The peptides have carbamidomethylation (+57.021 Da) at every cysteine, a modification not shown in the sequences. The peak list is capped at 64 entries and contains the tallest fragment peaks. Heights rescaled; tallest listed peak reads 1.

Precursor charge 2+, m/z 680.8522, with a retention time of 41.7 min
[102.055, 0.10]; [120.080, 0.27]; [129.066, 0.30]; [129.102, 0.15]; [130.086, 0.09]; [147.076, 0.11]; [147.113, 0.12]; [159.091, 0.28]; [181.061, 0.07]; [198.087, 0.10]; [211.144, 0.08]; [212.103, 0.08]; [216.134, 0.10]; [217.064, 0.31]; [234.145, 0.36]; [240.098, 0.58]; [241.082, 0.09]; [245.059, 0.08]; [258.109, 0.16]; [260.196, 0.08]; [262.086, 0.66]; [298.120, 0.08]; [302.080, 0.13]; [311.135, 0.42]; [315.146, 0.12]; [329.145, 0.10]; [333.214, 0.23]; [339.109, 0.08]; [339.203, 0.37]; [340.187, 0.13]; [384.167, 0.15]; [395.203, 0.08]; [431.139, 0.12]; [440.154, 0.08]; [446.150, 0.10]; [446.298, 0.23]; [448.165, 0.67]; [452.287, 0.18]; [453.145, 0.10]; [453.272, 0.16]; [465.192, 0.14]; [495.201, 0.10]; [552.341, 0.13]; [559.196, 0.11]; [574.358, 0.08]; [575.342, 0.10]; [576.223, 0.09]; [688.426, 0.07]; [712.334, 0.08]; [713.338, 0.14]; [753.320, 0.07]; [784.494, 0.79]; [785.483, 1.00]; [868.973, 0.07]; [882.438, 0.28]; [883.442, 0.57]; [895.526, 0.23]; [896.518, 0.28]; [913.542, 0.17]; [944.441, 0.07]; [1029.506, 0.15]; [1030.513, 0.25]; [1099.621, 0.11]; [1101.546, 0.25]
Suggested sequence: M(+15.99)NWQPIQ(+0.98)LVSK - 0.98
Modified residues: oxidation on M1 and deamidation on Q7
Backbone bonds with an ion: 9 of 10
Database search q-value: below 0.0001
Precursor neutral mass: 1359.690 Da
Order taken from the database: M1-N2
Peak annotations:
[102.055, 0.10] <?>; [120.080, 0.27] <?>; [129.066, 0.30] <?>; [129.102, 0.15] <y1-H2O>; [130.086, 0.09] <y1-NH3>; [147.076, 0.11] <?>; [147.113, 0.12] <y1>; [159.091, 0.28] <immonium W>; [181.061, 0.07] <?>; [198.087, 0.10] <b2-CH4SO>; [211.144, 0.08] <?>; [212.103, 0.08] <?>; [216.134, 0.10] <y2-H2O>; [217.064, 0.31] <?>; [234.145, 0.36] <y2>; [240.098, 0.58] <?>; [241.082, 0.09] <?>; [245.059, 0.08] <b2-NH3>; [258.109, 0.16] <?>; [260.196, 0.08] <?>; [262.086, 0.66] <b2>; [298.120, 0.08] <?>; [302.080, 0.13] <?>; [311.135, 0.42] <?>; [315.146, 0.12] <?>; [329.145, 0.10] <?>; [333.214, 0.23] <y3>; [339.109, 0.08] <?>; [339.203, 0.37] <int QPI>; [340.187, 0.13] <int PIQ(+0.98)>; [384.167, 0.15] <b3-CH4SO>; [395.203, 0.08] <?>; [431.139, 0.12] <b3-NH3>; [440.154, 0.08] <?>; [446.150, 0.10] <?>; [446.298, 0.23] <y4>; [448.165, 0.67] <b3>; [452.287, 0.18] <?>; [453.145, 0.10] <?>; [453.272, 0.16] <int PIQ(+0.98)L>; [465.192, 0.14] <?>; [495.201, 0.10] <?>; [552.341, 0.13] <int PIQ(+0.98)LV>; [559.196, 0.11] <b4-NH3>; [574.358, 0.08] <?>; [575.342, 0.10] <y5>; [576.223, 0.09] <b4>; [688.426, 0.07] <y6>; [712.334, 0.08] <?>; [713.338, 0.14] <?>; [753.320, 0.07] <?>; [784.494, 0.79] <?>; [785.483, 1.00] <y7>; [868.973, 0.07] <?>; [882.438, 0.28] <?>; [883.442, 0.57] <?>; [895.526, 0.23] <y8-H2O>; [896.518, 0.28] <y8-NH3>; [913.542, 0.17] <y8>; [944.441, 0.07] <?>; [1029.506, 0.15] <?>; [1030.513, 0.25] <?>; [1099.621, 0.11] <y9>; [1101.546, 0.25] <?>

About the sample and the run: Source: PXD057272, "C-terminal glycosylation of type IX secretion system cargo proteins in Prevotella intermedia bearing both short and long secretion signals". The sample derives from Prevotella intermedia ATCC 25611 = DSM 20706. Proteins were digested with trypsin. Measured on Orbitrap Fusion Lumos.